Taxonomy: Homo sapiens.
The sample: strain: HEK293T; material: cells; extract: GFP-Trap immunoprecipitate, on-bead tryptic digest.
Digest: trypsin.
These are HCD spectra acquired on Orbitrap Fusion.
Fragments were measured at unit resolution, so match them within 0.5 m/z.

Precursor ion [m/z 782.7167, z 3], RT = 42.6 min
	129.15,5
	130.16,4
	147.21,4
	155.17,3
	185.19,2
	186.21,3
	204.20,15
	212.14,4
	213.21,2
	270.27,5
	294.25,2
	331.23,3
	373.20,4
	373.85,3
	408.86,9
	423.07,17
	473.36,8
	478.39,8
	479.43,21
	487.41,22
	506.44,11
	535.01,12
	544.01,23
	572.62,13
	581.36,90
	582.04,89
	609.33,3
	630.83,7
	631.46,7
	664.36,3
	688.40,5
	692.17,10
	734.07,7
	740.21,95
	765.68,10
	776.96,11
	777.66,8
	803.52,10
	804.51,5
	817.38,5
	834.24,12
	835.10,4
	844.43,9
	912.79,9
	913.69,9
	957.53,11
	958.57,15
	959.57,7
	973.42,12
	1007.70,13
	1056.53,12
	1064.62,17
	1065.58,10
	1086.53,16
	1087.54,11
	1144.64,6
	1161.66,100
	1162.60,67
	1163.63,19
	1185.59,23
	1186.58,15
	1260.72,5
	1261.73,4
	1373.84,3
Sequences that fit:
#1 LC[Glutathione]SAHGVLVPGGFGVRGTEGK | 0.85
Modifications: glutathionylation on C2 | Formula: C99H160N30O32S2 | Monoisotopic mass: 2345.1256 Da | Mass error: +1.1 ppm | Matched intensity: 55% | Backbone bonds with an ion: 11 of 20 | Protein match: CTP synthase 1 (CTPS1, P17812) | Location: 361-381 | Organism: Homo sapiens
Annotation:
	129.15,5 "y1-H2O"
	130.16,4 "none"
	147.21,4 "y1"
	155.17,3 "none"
	185.19,2 "none"
	186.21,3 "y2-H2O"
	204.20,15 "y2"
	212.14,4 "none"
	213.21,2 "none"
	270.27,5 "none"
	294.25,2 "none"
	331.23,3 "none"
	373.20,4 "none"
	373.85,3 "y7 2+"
	408.86,9 "none"
	423.07,17 "none"
	473.36,8 "y5-H2O"
	478.39,8 "none"
	479.43,21 "none"
	487.41,22 "b7 2+"
	506.44,11 "none"
	535.01,12 "none"
	544.01,23 "b8 2+"
	572.62,13 "none"
	581.36,90 "y12 2+ or a3"
	582.04,89 "none"
	609.33,3 "b3"
	630.83,7 "y13 2+"
	631.46,7 "none"
	664.36,3 "none"
	688.40,5 "none"
	692.17,10 "none"
	734.07,7 "none"
	740.21,95 "none"
	765.68,10 "y16 2+"
	776.96,11 "prec-H2O 3+"
	777.66,8 "none"
	803.52,10 "y8"
	804.51,5 "y8 13C"
	817.38,5 "b5"
	834.24,12 "y17 2+"
	835.10,4 "none"
	844.43,9 "none"
	912.79,9 "none"
	913.69,9 "none"
	957.53,11 "none"
	958.57,15 "none"
	959.57,7 "none"
	973.42,12 "b7"
	1007.70,13 "b18 2+ or y10"
	1056.53,12 "none"
	1064.62,17 "y11"
	1065.58,10 "y11 13C"
	1086.53,16 "b8"
	1087.54,11 "b8 13C"
	1144.64,6 "y12-NH3"
	1161.66,100 "y12"
	1162.60,67 "y12 13C"
	1163.63,19 "none"
	1185.59,23 "b9"
	1186.58,15 "b9 13C"
	1260.72,5 "y13"
	1261.73,4 "y13 13C"
	1373.84,3 "y14"